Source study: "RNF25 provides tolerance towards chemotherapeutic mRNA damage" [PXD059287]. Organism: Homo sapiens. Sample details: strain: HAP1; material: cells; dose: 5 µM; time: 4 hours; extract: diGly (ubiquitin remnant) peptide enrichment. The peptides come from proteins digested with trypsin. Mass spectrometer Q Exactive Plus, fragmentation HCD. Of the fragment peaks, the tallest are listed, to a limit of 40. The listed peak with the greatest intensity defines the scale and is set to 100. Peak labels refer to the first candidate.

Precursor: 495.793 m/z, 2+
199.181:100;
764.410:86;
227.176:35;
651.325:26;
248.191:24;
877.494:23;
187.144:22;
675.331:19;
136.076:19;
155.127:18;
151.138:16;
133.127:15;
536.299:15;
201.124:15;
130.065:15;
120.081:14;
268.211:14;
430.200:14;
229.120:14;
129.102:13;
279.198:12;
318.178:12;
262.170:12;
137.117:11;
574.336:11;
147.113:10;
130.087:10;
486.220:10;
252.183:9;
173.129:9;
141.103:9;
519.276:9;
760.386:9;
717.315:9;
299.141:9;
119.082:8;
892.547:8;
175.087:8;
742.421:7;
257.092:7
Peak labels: 133.127 y1-H2O, 151.138 y1, 199.181 a2, 201.124 LD-CO internal, 227.176 b2, 229.120 LD internal, 262.170 y2-NH3, 279.198 y2, 486.220 LDQE internal, 519.276 y4-NH3, 536.299 y4, 651.325 y5, 764.410 y6, 877.494 y7
Putative peptide: LLLDQEQK[Label:2H(4)] (confidence 0.99)
Chemical formula: C43H71[2H]4N11O15; Calculated monoisotopic mass: 989.5695 Da; Cleavages seen: 6 of 7; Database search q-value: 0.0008; Measured neutral mass: 989.571 Da; Residues whose order the peaks leave open: Q5-E6